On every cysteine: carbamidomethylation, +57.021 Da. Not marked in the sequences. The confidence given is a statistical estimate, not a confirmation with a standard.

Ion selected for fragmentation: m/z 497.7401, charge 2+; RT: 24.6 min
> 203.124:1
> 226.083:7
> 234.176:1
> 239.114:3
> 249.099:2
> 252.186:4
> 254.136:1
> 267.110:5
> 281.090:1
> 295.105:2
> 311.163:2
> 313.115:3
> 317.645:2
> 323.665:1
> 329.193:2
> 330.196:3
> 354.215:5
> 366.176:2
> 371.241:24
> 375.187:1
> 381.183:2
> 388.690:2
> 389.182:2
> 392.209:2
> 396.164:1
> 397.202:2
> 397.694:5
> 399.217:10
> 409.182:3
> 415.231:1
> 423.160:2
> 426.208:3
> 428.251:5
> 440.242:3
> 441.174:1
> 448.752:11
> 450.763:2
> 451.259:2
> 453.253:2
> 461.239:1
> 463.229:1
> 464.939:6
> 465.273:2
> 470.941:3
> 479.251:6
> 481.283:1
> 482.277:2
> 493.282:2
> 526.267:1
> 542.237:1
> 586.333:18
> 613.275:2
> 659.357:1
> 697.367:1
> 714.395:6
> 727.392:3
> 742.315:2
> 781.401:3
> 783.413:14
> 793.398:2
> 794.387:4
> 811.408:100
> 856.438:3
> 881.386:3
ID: IS(+79.97)QSQPVR (0.99)
Error: +1.2 ppm
Intensity explained: 27%
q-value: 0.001
Protein: E3 ubiquitin-protein ligase UBR5 (UBR5, O95071)
Ions assigned:
281.090 → b2
354.215 → y3-NH3
371.241 → y3
392.209 → y7-H3PO4^2
448.752 → prec-H3PO4^2
482.277 → y4-NH3
526.267 → b5-H3PO4
586.333 → y5
697.367 → y6-NH3
714.395 → y6
783.413 → y7-H3PO4
881.386 → y7

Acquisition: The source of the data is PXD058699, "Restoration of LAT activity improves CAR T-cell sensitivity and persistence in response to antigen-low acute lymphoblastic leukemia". The sample material stems from Homo sapiens. Conditions of this sample: strain: Jurkat (CD22BBz CAR clone) co-incubated with NALM6; material: cells; time: 15 min co-incubation; extract: phosphopeptides (TiO2 and Fe-NTA enrichment); fraction: high pH fraction 11. The enzyme used for digestion was trypsin. Spectra were acquired by HCD fragmentation; the instrument was Q Exactive HF-X.